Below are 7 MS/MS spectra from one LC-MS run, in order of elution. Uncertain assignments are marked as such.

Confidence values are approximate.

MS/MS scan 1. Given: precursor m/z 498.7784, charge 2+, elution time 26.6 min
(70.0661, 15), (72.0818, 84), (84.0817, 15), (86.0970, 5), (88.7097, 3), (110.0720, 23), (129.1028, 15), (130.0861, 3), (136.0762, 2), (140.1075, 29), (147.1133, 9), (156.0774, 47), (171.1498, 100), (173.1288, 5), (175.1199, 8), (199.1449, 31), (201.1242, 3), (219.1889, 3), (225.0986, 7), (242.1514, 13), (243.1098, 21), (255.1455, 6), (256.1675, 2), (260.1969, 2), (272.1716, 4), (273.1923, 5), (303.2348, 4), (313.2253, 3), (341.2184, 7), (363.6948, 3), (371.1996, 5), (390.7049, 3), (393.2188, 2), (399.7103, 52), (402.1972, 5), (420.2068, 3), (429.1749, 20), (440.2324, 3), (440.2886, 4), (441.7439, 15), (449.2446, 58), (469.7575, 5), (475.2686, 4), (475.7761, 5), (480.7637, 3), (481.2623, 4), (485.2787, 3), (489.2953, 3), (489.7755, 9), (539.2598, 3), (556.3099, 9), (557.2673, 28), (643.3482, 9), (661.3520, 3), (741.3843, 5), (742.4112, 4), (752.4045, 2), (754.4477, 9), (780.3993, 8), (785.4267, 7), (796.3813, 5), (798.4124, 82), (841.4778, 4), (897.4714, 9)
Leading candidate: VVGK[Propionyl]KGESH - fairly confident, 90%
Protein: Thioredoxin-like protein 1 (TXNL1, O43396)
Protein positions: 281-289
Stretches of unproven order: G6-E7
Assignments:
y(1) +H: 156.0774
y(2) +S: 243.1098
y(4) +GE: 429.1749
y(5) +K: 557.2673
y(6) +K[Propionyl]: 741.3843
y(6)++: 371.1996
y(7) +G: 798.4124
y(7)++: 399.7103
y(8)++ +V: 449.2446
b(2) +VV: 199.1449
b(3) +G: 256.1675
b(4) +K[Propionyl]: 440.2886
b(7) +KGE: 754.4477
b(8) +S: 841.4778
y(2)-H2O: 225.0986
y(5)-H2O: 539.2598
y(7)-H2O: 780.3993
y(7)-H2O++: 390.7049
a(2): 171.1498
precursor-H2O++: 489.7755
internal GK[Propionyl]: 242.1514
internal K[Propionyl]K: 313.2253
internal VGK[Propionyl]: 341.2184
internal KGES: 402.1972
imm V: 72.0818
imm K-NH3: 84.0817
imm H: 110.0720

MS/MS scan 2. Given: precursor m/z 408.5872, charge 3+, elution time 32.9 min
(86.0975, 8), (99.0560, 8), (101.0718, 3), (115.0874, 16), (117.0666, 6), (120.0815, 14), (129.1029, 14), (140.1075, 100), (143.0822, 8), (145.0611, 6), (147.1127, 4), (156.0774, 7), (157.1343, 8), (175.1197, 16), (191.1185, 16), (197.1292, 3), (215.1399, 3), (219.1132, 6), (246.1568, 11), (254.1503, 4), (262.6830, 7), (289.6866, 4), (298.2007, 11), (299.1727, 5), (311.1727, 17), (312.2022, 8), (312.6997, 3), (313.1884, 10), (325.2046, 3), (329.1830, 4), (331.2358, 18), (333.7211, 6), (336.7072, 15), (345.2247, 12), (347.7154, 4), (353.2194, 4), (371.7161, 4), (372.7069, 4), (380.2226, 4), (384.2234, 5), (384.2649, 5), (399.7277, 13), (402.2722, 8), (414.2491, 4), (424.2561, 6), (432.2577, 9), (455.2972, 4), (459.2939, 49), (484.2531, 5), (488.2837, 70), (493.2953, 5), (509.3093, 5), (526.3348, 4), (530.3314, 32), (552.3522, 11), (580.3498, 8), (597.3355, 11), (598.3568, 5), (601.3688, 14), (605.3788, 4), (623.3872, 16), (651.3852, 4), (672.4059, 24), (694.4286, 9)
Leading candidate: AKK[Propionyl]PAAAAGAK[Propionyl]K - tentative, 45%; else AK[Propionyl]KPAAAAGAK[Propionyl]K - tentative, 40%
Protein: Histone H1.4 (H1-4, P10412)
Protein positions: 158-169
Assignments (best match):
y(1) +K: 147.1127
y(2) +K[Propionyl]: 331.2358
y(3) +A: 402.2722
y(4) +G: 459.2939
y(5) +A: 530.3314
y(6) +A: 601.3688
y(7) +A: 672.4059
y(7)++: 336.7072
b(3) +AKK[Propionyl]: 384.2649
b(5) +PA: 552.3522
b(6) +A: 623.3872
b(6)++: 312.2022
b(7) +A: 694.4286
b(7)++: 347.7154
y(1)-H2O: 129.1029
b(6)-H2O: 605.3788
internal PAAA: 311.1727
internal GAK[Propionyl]: 313.1884
internal K[Propionyl]PA: 353.2194
internal AGAK[Propionyl]: 384.2234
internal K[Propionyl]PAA: 424.2561

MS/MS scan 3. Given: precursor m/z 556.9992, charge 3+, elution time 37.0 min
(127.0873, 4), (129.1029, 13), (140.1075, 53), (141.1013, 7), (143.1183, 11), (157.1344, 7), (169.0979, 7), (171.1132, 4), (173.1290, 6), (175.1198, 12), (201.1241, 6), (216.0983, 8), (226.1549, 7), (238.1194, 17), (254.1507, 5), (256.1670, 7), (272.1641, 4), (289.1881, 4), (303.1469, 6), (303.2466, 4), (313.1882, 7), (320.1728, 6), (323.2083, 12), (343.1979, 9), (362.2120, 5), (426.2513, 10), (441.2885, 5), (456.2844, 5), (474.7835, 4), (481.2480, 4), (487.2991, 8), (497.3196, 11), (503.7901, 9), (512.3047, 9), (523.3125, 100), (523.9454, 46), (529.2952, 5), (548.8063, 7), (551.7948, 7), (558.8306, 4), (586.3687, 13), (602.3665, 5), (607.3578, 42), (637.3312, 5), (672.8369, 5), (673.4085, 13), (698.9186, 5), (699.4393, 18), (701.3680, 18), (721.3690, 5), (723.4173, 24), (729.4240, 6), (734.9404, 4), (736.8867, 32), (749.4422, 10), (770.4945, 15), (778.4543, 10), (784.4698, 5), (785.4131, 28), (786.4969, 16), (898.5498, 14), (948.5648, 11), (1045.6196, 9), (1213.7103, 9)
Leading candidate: LSAK[Propionyl]PAPPKPEPRPK - fairly confident, 90%
Protein: High mobility group nucleosome-binding domain-containing protein 4 (HMGN4, O00479)
Protein positions: 28-42
Stretches of unproven order: P8-K9, P10-E11, P12-K15
Assignments:
y(4): 497.3196
y(6) +PE: 723.4173
y(6)++: 362.2120
y(8) +PK: 948.5648
y(8)++: 474.7835
y(9) +P: 1045.6196
y(9)++: 523.3125
y(10)++ +A: 558.8306
y(11) +P: 1213.7103
y(11)++: 607.3578
y(13)++ +AK[Propionyl]: 734.9404
y(14)++ +S: 778.4543
b(2) +LS: 201.1241
b(3) +A: 272.1641
b(4) +K[Propionyl]: 456.2844
y(1)-H2O: 129.1029
y(2)-H2O: 226.1549
b(3)-H2O: 254.1507
a(2): 173.1290
internal PPK: 323.2083
internal SAK[Propionyl]: 343.1979

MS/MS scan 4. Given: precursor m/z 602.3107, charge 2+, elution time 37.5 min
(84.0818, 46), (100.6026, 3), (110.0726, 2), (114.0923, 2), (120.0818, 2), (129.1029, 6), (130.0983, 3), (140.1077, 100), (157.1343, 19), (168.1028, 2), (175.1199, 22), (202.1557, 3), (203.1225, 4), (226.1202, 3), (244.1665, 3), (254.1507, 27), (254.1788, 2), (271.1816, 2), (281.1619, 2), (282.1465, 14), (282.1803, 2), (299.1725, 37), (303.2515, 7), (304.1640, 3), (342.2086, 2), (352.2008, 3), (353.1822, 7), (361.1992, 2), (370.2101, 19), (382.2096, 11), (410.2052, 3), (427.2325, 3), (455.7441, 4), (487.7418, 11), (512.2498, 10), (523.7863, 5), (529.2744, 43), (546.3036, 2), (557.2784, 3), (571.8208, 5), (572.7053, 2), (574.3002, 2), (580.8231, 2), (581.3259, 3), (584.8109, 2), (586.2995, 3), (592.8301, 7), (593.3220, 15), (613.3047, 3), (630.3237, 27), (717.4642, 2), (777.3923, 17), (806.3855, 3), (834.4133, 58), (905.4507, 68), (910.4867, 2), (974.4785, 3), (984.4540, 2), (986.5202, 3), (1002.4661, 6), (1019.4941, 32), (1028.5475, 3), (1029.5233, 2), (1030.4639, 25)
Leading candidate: K[Propionyl]NAGFTPQER - fairly confident, 85%; else something unlisted - doubtful, 15%
Protein: DNA repair nuclease/redox regulator APEX1 (APEX1, P27695)
Protein positions: 228-237
Stretches of unproven order: P7-Q8
Assignments:
y(1) +R: 175.1199
y(2) +E: 304.1640
y(4) +PQ: 529.2744
y(5) +T: 630.3237
y(6) +F: 777.3923
y(7) +G: 834.4133
y(8) +A: 905.4507
y(9) +N: 1019.4941
b(2) +K[Propionyl]N: 299.1725
b(3) +A: 370.2101
b(4) +G: 427.2325
b(5) +F: 574.3002
y(4)-NH3: 512.2498
y(9)-NH3: 1002.4661
b(2)-H2O: 281.1619
b(2)-NH3: 282.1465
b(3)-H2O: 352.2008
b(3)-NH3: 353.1822
b(4)-NH3: 410.2052
b(5)-NH3: 557.2784
a(1): 157.1343
a(5): 546.3036
internal PQ: 226.1202
imm F: 120.0818

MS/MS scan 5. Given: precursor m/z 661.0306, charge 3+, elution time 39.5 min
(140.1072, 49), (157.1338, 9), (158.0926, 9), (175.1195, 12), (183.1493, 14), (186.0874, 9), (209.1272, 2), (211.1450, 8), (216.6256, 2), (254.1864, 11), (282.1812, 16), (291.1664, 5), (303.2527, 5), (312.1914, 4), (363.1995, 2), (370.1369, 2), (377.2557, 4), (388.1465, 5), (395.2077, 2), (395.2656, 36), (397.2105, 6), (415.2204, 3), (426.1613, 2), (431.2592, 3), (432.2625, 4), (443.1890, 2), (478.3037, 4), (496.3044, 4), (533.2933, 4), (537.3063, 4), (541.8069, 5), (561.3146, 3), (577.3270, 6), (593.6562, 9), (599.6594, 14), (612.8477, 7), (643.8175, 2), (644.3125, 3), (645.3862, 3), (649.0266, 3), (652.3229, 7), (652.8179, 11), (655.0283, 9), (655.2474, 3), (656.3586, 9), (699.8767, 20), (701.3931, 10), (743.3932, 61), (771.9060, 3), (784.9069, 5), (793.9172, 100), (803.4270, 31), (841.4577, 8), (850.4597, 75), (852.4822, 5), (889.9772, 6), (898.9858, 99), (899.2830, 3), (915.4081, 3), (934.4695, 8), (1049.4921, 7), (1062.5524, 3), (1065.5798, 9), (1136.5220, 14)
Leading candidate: K[Propionyl]PLTSSSAAPQRPISTQR - fairly confident, 90%
Protein: Microtubule-associated protein RP/EB family member 1 (MAPRE1, Q15691)
Protein positions: 151-168
Stretches of unproven order: P10-R12, P13-Q17
Assignments:
y(1) +R: 175.1195
y(6): 701.3931
y(9)++ +PQR: 541.8069
y(10)++ +A: 577.3270
y(11)++ +A: 612.8477
y(12)++ +S: 656.3586
y(13)++ +S: 699.8767
y(14)++ +S: 743.3932
y(15)++ +T: 793.9172
y(16)++ +L: 850.4597
y(17)++ +P: 898.9858
y(17)+++: 599.6594
b(2) +K[Propionyl]P: 282.1812
b(3) +L: 395.2656
y(1)-NH3: 158.0926
y(9)-NH3: 1065.5798
y(9)-NH3++: 533.2933
y(15)-H2O++: 784.9069
y(16)-H2O++: 841.4577
y(17)-H2O++: 889.9772
b(3)-H2O: 377.2557
b(4)-H2O: 478.3037
a(1): 157.1338
a(2): 254.1864
precursor-H2O+++: 655.0283
internal PL-CO: 183.1493
internal PL: 211.1450
internal PLT: 312.1914

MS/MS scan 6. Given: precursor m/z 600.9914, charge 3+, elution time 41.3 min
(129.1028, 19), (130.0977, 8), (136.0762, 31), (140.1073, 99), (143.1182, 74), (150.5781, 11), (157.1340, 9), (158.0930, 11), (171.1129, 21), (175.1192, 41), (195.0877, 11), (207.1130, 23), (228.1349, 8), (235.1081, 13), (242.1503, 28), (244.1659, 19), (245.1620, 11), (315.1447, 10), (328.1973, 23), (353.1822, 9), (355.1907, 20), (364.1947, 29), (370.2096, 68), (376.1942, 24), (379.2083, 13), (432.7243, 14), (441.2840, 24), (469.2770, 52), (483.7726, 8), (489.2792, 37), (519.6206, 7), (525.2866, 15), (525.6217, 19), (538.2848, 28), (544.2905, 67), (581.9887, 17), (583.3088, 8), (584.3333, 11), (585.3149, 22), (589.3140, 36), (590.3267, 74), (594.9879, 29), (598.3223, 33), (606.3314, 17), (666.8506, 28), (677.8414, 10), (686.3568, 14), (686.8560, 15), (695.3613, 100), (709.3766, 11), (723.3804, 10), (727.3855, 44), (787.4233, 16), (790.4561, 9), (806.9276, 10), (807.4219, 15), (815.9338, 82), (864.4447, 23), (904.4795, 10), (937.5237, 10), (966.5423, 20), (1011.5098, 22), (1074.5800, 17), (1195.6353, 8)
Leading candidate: GLGK[Propionyl]GHK[Propionyl]FHHTIGGSR - fairly confident, 90%
Protein: Large ribosomal subunit protein eL15 (RPL15, P61313)
Protein positions: 173-188
Stretches of unproven order: G13-S15
Assignments:
y(1) +R: 175.1192
y(4) +GGS: 376.1942
y(5) +I: 489.2792
y(6) +T: 590.3267
y(7) +H: 727.3855
y(7)++: 364.1947
y(8) +H: 864.4447
y(8)++: 432.7243
y(9) +F: 1011.5098
y(10) +K[Propionyl]: 1195.6353
y(10)++: 598.3223
y(11)++ +H: 666.8506
y(12)++ +G: 695.3613
y(13)++ +K[Propionyl]: 787.4233
y(13)+++: 525.2866
y(14)++ +G: 815.9338
y(14)+++: 544.2905
y(15)+++ +L: 581.9887
b(2) +GL: 171.1129
b(3) +G: 228.1349
b(5) +K[Propionyl]G: 469.2770
b(6) +H: 606.3314
b(7) +K[Propionyl]: 790.4561
b(8) +F: 937.5237
b(9) +H: 1074.5800
y(1)-NH3: 158.0930
y(7)-H2O: 709.3766
y(7)-H2O++: 355.1907
y(12)-H2O++: 686.3568
y(14)-H2O++: 806.9276
y(14)-NH3++: 807.4219
b(6)-NH3: 589.3140
a(2): 143.1182
a(5): 441.2840
precursor-H2O+++: 594.9879
internal GH: 195.0877
internal GK[Propionyl]: 242.1503
internal K[Propionyl]GH: 379.2083
y(13)+++ 13C: 525.6217
y(12)-H2O++ 13C: 686.8560

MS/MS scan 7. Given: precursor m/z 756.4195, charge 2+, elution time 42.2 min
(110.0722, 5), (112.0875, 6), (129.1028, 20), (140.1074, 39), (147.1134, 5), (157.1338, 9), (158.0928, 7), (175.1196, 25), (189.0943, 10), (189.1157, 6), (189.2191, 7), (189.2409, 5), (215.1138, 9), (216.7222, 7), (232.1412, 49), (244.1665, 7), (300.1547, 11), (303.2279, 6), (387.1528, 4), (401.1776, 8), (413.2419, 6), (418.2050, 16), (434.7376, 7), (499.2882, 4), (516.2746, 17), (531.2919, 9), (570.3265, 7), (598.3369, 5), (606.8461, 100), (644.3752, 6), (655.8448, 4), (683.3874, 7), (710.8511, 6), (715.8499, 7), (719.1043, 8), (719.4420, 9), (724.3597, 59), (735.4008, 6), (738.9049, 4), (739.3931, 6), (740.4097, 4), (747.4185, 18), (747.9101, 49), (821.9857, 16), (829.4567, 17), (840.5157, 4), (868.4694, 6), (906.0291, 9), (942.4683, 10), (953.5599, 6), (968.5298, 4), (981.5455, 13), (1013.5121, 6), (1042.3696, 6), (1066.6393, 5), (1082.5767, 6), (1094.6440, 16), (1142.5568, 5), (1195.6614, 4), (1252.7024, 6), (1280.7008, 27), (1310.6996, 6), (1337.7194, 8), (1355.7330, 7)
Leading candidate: K[Propionyl]DLNRGQIIGEGR - fairly confident, 85%; else something unlisted - doubtful, 15%
Protein: Small ribosomal subunit protein uS5m (MRPS5, P82675)
Protein positions: 124-136
Stretches of unproven order: K1-D2, N4-R5, G10-E11
Assignments:
y(1) +R: 175.1196
y(2) +G: 232.1412
y(4) +GE: 418.2050
y(5) +I: 531.2919
y(6) +I: 644.3752
y(8) +GQ: 829.4567
y(11)++ +LNR: 606.8461
b(2) +K[Propionyl]D: 300.1547
b(3) +L: 413.2419
b(5) +NR: 683.3874
b(6) +G: 740.4097
b(7) +Q: 868.4694
b(7)++: 434.7376
b(8) +I: 981.5455
b(9) +I: 1094.6440
b(11) +GE: 1280.7008
b(12) +G: 1337.7194
y(1)-NH3: 158.0928
y(2)-NH3: 215.1138
y(4)-NH3: 401.1776
y(9)-NH3: 968.5298
y(10)-NH3: 1082.5767
y(11)-NH3: 1195.6614
y(11)-NH3++: 598.3369
y(12)-NH3: 1310.6996
y(12)-NH3++: 655.8448
a(1): 157.1338
a(8): 953.5599
a(9): 1066.6393
a(11): 1252.7024
precursor-H2O++: 747.4185
precursor-NH3++: 747.9101
imm R-NH3: 112.0875

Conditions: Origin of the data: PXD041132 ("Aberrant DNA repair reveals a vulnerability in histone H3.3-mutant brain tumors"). The sample was taken from Homo sapiens. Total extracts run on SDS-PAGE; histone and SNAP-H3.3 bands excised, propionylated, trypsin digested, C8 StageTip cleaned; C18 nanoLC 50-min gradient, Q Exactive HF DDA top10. Sample conditions: strain: U2OS; material: cells (histone gel bands from total extract). Digestion: trypsin. The instrument was Q Exactive HF, and the fragmentation method was HCD.